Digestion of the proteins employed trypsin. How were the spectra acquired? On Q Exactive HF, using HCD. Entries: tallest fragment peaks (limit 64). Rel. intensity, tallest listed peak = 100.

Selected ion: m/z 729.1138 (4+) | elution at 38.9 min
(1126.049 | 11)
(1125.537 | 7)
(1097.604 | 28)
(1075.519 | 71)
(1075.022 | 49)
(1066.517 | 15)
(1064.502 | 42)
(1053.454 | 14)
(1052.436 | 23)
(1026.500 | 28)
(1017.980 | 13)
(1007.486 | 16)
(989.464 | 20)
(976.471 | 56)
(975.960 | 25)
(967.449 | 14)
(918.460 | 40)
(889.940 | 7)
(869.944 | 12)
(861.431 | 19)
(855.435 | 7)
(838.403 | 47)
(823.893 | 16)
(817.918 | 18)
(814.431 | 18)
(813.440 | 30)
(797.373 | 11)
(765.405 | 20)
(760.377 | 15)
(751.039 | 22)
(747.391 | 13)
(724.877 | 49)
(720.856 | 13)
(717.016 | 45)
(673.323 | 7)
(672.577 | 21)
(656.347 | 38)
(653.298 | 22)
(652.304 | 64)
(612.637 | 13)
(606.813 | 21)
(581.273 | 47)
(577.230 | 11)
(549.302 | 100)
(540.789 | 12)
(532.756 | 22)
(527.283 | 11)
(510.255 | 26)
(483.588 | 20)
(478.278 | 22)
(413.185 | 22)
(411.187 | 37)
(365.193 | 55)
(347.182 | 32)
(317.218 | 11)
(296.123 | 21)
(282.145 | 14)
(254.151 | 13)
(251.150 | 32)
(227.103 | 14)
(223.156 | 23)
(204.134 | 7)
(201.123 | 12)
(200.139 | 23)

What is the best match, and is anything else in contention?
NIHLWTPTDGGSWHVDQRPFVGHTR
Match confidence: 99%

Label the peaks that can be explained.
  200.139 a2
  223.156 internal IH-CO
  251.150 internal IH
  347.182 b3-H2O
  365.193 b3
  478.278 b4
  483.588 y12+++
  540.789 y9-NH3++
  549.302 y9++
  606.813 y10++
  612.637 y16+++
  656.347 y11++
  717.016 y19+++
  724.877 y12++
  747.391 b6-H2O
  765.405 b6
  813.440 y7
  817.918 y13++
  861.431 y14++
  889.940 y15++
  918.460 y16++
  967.449 y17-NH3++
  975.960 y17++
  1017.980 y18-NH3++
  1026.500 y18++
  1066.517 y19-NH3++
  1075.022 y19++
  1075.519 y19++ M+1
  1097.604 y9
  1125.537 y20++

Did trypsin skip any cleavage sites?
Count: 0.

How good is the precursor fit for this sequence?
Referenced to the computed m/z of 729.1127, the error is +1.4 ppm.